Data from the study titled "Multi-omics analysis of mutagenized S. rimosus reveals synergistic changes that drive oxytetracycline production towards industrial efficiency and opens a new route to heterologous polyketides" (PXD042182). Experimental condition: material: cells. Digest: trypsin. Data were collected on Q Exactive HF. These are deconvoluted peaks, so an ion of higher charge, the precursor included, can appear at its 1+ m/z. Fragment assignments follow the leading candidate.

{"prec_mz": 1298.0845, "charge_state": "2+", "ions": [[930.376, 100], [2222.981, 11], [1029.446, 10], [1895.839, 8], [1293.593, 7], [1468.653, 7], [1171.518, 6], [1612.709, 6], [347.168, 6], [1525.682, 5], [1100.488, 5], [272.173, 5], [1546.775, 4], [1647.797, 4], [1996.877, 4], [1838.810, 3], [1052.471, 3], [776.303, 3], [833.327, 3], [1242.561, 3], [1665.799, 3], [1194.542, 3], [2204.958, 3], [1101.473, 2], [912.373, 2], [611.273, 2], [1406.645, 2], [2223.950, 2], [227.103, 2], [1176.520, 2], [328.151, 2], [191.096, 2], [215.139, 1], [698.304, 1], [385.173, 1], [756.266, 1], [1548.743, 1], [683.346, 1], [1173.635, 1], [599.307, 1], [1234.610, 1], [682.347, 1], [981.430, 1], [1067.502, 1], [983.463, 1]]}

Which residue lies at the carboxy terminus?
R, that is, arginine.

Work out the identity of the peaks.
{"y3+ +GDR": 347.168, "y7+": 776.303, "y8+ +G": 833.327, "y9+ +P": 930.376, "y10+ +V": 1029.446, "y11+ +A": 1100.488, "y12+ +A": 1171.518, "y13+ +A": 1242.561, "y15+ +PE": 1468.653, "y16+ +G": 1525.682, "y17+ +S": 1612.709, "y19+ +PE": 1838.810, "y20+ +G": 1895.839, "y21+ +T": 1996.877, "y23+ +PE": 2222.981, "b2+ +IT": 215.139, "b6+": 599.307, "b10+": 983.463, "b18+": 1665.799, "y9-H2O+": 912.373, "y23-H2O+": 2204.958, "b7-H2O+": 682.347, "b15-H2O+": 1406.645, "b17-H2O+": 1548.743, "b18-H2O+": 1647.797, "int(PE)": 227.103, "int(TPE)": 328.151, "int(GTPE)": 385.173, "int(PETGPE)": 611.273}

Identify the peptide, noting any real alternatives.
ITGTPETGPESGPEAAAVPGPGC(cam)DGDR (prob. 99%)

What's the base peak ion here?
The m/z 930.376 peak is y9+, meaning the last 9 residues (PGPGCDGDR), charge 1+.